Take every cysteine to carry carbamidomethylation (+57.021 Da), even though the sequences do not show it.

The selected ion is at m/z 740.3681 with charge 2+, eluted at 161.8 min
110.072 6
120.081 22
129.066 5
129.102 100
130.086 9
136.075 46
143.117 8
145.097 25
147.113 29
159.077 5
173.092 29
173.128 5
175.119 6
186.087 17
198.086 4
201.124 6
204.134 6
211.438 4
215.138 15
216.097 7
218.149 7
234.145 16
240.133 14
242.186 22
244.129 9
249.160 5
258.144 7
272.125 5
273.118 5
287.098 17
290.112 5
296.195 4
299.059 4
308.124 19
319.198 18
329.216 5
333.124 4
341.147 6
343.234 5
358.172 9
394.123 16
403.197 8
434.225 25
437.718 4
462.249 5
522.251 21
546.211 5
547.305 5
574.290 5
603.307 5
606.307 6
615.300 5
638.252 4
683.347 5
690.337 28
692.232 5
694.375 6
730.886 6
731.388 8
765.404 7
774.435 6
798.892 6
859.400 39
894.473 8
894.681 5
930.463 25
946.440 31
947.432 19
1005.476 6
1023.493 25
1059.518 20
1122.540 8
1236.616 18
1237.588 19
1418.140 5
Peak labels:
  147.113 y1
  218.149 y2
  319.198 y3
  434.225 y4
  547.305 y5
  694.375 y6
  765.404 y7
  1023.493 y9
  1236.616 y11
  173.092 b2
  244.129 b3
  358.172 b4
  129.102 y1-H2O
  130.086 y1-NH3
  201.124 y2-NH3
  1005.476 y9-H2O
  341.147 b4-NH3
  145.097 a2
  120.081 Imm-F
Match: TAANVEEAFIN[Deamidated]TAK
Confidence: high
Modifications: deamidation on N11
Molecular formula: C64H102N16O24
Mass error: -2.5 ppm
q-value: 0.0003
Order taken from the database: T1-A2

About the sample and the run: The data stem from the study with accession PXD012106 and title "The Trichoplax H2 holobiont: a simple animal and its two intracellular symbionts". Origin (species): Trichoplax sp. H2. Metaproteomics of whole Trichoplax H2 animals hosting two intracellular bacterial symbionts. Pooled samples of 10 or 30 individuals were analysed to characterise symbiont physiology. No experimental contrast between conditions is designed. Sample details: material: whole animals. The proteins were cleaved with trypsin. The spectra come from Q Exactive, and fragmentation was by HCD.